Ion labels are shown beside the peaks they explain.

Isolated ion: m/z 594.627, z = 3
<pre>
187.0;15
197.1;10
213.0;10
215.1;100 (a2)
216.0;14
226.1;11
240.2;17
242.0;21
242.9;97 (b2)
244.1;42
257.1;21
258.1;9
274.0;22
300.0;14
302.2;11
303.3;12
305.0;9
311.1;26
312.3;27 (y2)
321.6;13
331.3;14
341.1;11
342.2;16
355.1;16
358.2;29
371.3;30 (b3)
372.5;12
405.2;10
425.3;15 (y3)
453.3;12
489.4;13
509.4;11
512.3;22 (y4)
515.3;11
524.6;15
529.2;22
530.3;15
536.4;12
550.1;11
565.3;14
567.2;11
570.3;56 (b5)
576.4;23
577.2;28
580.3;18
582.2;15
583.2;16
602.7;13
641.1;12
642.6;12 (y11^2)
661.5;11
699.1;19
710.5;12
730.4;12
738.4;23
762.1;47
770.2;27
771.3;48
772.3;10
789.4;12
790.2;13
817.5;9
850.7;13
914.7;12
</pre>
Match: IEQQAAEQGWESLHR
Match confidence: 99%
Not ruled out: none in contention
Explained intensity: 28% | Bonds covered: 7 of 14 | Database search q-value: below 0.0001 | Source protein: tRNA dimethylallyltransferase (miaA, Q8XDN3) | Measured neutral mass: 1780.859 Da | Order taken from the database: I1-E2, A6-E11, H14-R15

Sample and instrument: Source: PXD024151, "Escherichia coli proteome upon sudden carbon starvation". This one is from Escherichia coli. The study compares the proteome of Escherichia coli in exponential growth in LB with cells that were suddenly shifted to carbon-free M9 salts for 4 hours. Each condition has two biological replicates, analysed label-free. The sample: material: cells. Peptides were produced with trypsin as the protease. The measurements used LTQ Orbitrap Elite as the mass spectrometer and CID for fragmentation. Low-resolution MS/MS; allow 0.5 m/z on fragment masses.